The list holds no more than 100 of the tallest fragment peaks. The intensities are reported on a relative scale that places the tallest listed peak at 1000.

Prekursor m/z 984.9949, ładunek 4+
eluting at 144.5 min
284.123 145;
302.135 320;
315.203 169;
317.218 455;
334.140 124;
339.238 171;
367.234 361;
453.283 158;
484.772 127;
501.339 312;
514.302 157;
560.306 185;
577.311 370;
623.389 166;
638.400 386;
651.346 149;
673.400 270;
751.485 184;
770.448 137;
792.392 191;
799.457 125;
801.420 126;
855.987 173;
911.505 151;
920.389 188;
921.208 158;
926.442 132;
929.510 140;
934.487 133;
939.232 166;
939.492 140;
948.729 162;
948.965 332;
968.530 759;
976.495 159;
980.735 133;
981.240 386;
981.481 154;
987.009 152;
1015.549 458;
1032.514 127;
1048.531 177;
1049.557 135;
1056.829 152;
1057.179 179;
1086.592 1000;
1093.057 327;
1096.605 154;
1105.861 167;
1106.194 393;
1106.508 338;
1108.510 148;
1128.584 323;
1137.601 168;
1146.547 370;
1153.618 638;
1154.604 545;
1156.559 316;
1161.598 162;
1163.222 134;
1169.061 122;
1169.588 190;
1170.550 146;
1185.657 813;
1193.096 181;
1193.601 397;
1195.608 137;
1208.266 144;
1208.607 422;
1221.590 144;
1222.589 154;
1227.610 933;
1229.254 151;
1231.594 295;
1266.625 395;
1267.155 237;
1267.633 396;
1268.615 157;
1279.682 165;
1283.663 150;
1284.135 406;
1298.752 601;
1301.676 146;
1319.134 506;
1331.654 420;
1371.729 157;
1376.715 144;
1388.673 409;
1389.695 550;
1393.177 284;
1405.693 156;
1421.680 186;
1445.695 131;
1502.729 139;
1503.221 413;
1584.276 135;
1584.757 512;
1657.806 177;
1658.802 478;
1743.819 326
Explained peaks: 317.22 [y3] | 501.34 [y5] | 638.40 [y6] | 751.49 [y7] | 911.51 [y8] | 968.53 [y9] | 484.77 [y9++] | 1096.61 [y10] | 1153.62 [y11] | 577.31 [y11++] | 1371.73 [y13] | 801.42 [y15++] | 1093.06 [y20++] | 1128.58 [y21++] | 1193.10 [y22++] | 1266.63 [y23++] | 1388.67 [y25++] | 1502.73 [y27++] | 1584.28 [y28++] | 1657.81 [y29++] | 1227.61 [y33+++] | 453.28 [b4] | 623.39 [b6] | 770.45 [b7] | 1048.53 [b9] | 1405.69 [b12] | 1319.13 [b23++] | 1283.66 [y12-NH3] | 1584.76 [y15-NH3] | 792.39 [y15-H2O++] | 980.74 [parent-NH3++++] | 284.12 [internal TEA-H2O] | 302.14 [internal TEA] | 367.23 [internal PVGL] | 514.30 [internal PVGLF] | 1193.60 [y22++ iso1] | 1503.22 [y27++ iso1]
Putative peptide: KQPVGLFYDLDEFEANVDRVTEAFGQGC(+57.02)LHAIAVK [confident]
Calculated mass: 3935.9516 Da
Precursor mass error: -0.3 ppm
Source protein: Orn/DAP/Arg decarboxylase 2 N-terminal domain-containing protein (NEMVEDRAFT_v1g237274, A7SHW6)
Protein positions: 32-66
Residues whose order the peaks leave open: K1-Q2, P3-V4, G5-L6, D11-E12, N16-V20, T21-E22, A31-I32, A33-K35

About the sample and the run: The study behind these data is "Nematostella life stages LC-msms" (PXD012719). Organism(s): Nematostella vectensis. Digested with trypsin. The instrument in this experiment was Q Exactive; ions were fragmented by HCD.